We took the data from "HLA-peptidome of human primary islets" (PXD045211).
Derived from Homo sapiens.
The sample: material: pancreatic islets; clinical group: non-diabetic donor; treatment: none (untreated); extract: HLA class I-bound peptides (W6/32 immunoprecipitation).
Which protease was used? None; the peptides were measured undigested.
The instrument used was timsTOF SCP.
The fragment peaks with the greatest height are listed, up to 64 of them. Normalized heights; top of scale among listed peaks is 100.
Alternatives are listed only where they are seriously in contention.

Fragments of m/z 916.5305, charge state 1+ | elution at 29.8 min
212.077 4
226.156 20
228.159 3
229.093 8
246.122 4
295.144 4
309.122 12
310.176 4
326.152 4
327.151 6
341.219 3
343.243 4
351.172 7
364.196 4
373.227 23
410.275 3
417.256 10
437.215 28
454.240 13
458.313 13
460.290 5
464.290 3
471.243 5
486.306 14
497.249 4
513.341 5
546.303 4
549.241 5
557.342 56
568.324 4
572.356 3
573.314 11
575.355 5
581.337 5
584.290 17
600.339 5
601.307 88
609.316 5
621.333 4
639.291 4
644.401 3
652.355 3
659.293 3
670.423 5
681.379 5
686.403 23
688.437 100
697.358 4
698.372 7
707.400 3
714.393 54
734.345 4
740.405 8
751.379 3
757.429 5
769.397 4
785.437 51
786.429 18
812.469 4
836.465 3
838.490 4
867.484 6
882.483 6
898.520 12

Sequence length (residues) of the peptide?
8 residues long.

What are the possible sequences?
1) NNPKFLAI 0.99

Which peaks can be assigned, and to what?
y6: 688.44
b2: 229.09
b3: 326.15
b4: 454.24
b5: 601.31
b6: 714.39
b7: 785.44
b4-NH3: 437.22
b5-NH3: 584.29
b6-NH3: 697.36
a5: 573.31
a6: 686.40
a7: 757.43
parent-H2O: 898.52
internal-PK: 226.16
internal-PKF: 373.23
internal-KFLA: 460.29
internal-PKFL: 486.31
internal-PKFLA: 557.34
b7 M+1: 786.43

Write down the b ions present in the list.
b2, b3, b4, b5, b6 and b7.

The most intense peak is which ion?
m/z: 688.437 | Ion: y6 | Description: the last 6 residues (PKFLAI), charge 1+

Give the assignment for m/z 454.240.
The peak at m/z 454.240 belongs to b4, i.e. the first 4 residues (NNPK), charge 1+.